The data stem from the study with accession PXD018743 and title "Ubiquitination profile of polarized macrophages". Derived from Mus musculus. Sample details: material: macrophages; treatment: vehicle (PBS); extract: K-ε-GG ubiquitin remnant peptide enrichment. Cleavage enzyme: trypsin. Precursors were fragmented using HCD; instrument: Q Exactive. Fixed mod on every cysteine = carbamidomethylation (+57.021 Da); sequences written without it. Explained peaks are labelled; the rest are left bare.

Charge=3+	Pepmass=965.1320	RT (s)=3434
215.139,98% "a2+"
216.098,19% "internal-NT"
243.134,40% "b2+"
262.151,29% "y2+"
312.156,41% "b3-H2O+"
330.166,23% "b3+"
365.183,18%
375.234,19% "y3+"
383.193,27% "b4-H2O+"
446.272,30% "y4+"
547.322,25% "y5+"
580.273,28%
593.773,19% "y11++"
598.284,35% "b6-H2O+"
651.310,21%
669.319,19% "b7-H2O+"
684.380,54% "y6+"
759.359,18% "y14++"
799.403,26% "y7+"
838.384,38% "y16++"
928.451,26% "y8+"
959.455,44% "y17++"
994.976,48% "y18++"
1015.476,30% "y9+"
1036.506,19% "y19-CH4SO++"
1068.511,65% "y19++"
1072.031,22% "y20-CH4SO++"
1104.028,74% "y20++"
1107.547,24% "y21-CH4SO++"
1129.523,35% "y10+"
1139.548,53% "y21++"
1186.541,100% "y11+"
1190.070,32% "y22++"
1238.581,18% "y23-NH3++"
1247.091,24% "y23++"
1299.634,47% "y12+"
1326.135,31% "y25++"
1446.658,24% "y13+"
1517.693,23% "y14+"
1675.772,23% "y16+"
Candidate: ELSANTAAFAK(+114.04)SAAM(+15.99)LGNSEDHTALSR
Confidence in the match: confident, 99%
Runners-up: -
PTMs: a diglycine remnant of ubiquitin on K11 and oxidation on M15 | Molecular formula: C119H193N37O45S | Mass error: +2.4 ppm | Intensity explained: 95% | Backbone bonds with an ion: 23 of 26 | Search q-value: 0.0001 | Protein's organism: Mus musculus | Order not fixed by the main ion series: E1-L2, S12-A13, S26-R27